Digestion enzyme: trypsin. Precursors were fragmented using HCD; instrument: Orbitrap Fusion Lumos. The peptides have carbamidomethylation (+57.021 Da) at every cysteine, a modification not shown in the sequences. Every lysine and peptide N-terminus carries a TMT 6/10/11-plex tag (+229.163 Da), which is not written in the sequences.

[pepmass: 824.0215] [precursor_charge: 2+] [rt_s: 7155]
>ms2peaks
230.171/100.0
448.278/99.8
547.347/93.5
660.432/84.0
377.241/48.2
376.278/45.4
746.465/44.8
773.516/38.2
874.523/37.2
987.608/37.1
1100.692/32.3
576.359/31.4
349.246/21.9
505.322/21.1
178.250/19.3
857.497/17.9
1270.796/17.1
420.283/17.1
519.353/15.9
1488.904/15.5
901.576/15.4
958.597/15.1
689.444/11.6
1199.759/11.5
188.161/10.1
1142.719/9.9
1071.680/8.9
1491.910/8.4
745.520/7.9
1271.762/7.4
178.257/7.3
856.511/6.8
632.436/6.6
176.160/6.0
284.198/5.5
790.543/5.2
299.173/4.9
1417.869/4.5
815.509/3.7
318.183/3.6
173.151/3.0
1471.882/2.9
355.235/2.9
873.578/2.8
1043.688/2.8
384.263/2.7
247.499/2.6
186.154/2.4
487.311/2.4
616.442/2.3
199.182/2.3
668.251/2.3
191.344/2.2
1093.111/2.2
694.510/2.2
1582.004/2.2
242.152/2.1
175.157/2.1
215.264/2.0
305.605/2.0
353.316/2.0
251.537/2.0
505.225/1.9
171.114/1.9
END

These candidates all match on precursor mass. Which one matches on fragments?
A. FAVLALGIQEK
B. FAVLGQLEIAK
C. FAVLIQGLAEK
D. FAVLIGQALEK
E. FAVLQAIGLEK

Which one? C, FAVLIQGLAEK. For the b and y ions, the match counts are 14 for A, 12 for B, 20 for C, 16 for D and 12 for E.

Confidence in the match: 99%
Fragment matches: {"376.28": "y1", "505.32": "y2", "576.36": "y3", "689.44": "y4", "746.47": "y5", "874.52": "y6", "987.61": "y7", "1100.69": "y8", "1199.76": "y9", "1270.80": "y10", "377.24": "b1", "448.28": "b2", "547.35": "b3", "660.43": "b4", "773.52": "b5", "901.58": "b6", "958.60": "b7", "1071.68": "b8", "1142.72": "b9", "1271.76": "b10", "487.31": "y2-H2O", "856.51": "y6-H2O", "857.50": "y6-NH3", "349.25": "a1", "420.28": "a2", "519.35": "a3", "632.44": "a4", "745.52": "a5", "873.58": "a6", "1043.69": "a8", "815.51": "precursor-NH3++", "171.11": "internal AV", "242.15": "internal IQ", "284.20": "internal AVL", "299.17": "internal IQG", "355.24": "internal LIQ", "230.17": "intact tag"}